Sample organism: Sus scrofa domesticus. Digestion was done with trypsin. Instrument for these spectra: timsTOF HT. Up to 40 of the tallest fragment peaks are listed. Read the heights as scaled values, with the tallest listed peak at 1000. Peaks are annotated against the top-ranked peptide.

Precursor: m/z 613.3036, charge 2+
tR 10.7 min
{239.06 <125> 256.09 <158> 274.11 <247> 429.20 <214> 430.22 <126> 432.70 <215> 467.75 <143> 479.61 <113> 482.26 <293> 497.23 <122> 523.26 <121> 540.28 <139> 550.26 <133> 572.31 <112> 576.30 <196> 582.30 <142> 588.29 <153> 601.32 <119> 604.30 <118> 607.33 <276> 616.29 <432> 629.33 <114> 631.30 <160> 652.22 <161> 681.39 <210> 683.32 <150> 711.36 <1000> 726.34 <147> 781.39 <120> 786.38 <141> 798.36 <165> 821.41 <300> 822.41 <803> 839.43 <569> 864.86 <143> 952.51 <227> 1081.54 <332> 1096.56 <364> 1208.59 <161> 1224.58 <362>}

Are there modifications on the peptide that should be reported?
The answer is no.

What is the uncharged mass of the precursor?
1224.593 Da = 2 × (m/z − 1.00728).

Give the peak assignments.
mz,ion
482.26,y4+
711.36,y6+
839.43,y7+
952.51,y8+
1081.54,y9+
274.11,b3+
616.29,b6+
821.41,y7-H2O+
822.41,y7-NH3+
467.75,y8-H2O++
497.23,b5-H2O+
726.34,b7-H2O+
798.36,b8-NH3+
604.30,precursor-H2O++

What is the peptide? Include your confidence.
GSELQTQAKTY, probability 0.99